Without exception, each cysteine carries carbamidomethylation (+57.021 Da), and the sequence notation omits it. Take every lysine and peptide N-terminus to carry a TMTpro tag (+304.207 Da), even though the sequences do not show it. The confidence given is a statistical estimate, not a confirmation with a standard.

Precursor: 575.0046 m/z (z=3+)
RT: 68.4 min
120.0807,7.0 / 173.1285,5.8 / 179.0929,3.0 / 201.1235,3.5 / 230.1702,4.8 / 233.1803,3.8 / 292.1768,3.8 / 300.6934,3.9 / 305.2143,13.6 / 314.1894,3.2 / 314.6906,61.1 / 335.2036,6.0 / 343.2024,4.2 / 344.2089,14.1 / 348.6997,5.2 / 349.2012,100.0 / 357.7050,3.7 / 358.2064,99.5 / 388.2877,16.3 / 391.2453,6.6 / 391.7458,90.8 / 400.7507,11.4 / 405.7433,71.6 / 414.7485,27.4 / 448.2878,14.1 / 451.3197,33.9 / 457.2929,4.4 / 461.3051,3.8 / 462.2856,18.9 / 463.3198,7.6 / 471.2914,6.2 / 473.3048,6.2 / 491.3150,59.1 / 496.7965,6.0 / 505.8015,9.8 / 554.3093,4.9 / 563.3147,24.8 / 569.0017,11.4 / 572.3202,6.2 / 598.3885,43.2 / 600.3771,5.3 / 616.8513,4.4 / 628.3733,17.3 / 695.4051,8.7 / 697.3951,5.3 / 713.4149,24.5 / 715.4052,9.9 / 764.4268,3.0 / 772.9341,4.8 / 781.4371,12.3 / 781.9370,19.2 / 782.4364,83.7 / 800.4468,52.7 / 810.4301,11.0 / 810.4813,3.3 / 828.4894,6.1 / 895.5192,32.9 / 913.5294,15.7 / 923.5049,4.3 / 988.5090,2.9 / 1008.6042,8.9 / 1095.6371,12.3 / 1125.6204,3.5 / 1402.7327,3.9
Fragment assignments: y1 at 451.3197; y2 at 598.3885; y3 at 713.4149; y4 at 782.4364; y5 at 895.5192; y6 at 1008.6042; y7 at 1095.6371; y8^2 at 616.8513; b2 at 491.3150; b3 at 628.3733; b3^2 at 314.6906; b4 at 715.4052; b4^2 at 358.2064; b5 at 828.4894; b5^2 at 414.7485; b6^2 at 471.2914; b7^2 at 505.8015; b8 at 1125.6204; b8^2 at 563.3147; y3-H2O at 695.4051; y3-NH3^2 at 348.6997; y4-H2O at 764.4268; b2-H2O at 473.3048; b4-H2O at 697.3951; b4-H2O^2 at 349.2012; b5-H2O at 810.4813; b5-H2O^2 at 405.7433; b6-H2O^2 at 462.2856; b7-H2O^2 at 496.7965; b8-H2O^2 at 554.3093; a2 at 463.3198; a3 at 600.3771; precursor-H2O^3 at 569.0017; internal-SL-CO at 173.1285; internal-SL at 201.1235; F immonium at 120.0807; whole tag at 305.2143
Best hit: SVHSLIS(-18.01)DFK
Confidence: 90%
Mods: dehydration on S7
Precursor mass error: -2.4 ppm
Explained intensity: 72%
Cleavages seen: 8 of 9
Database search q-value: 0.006
Protein match: Syntaxin-binding protein 1 (Stxbp1, O08599)
Protein's organism: Mus musculus

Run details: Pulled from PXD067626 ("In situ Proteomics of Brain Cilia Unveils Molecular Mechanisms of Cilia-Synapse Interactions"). The sample material stems from Mus musculus. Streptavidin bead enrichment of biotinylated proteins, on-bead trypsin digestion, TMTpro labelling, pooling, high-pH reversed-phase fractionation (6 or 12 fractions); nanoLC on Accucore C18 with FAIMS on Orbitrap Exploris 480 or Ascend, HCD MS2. Conditions of this sample: extract: streptavidin-enriched biotinylated proteins; fraction: fraction 9. Enzymatic digestion was performed using trypsin. Fragmentation | HCD.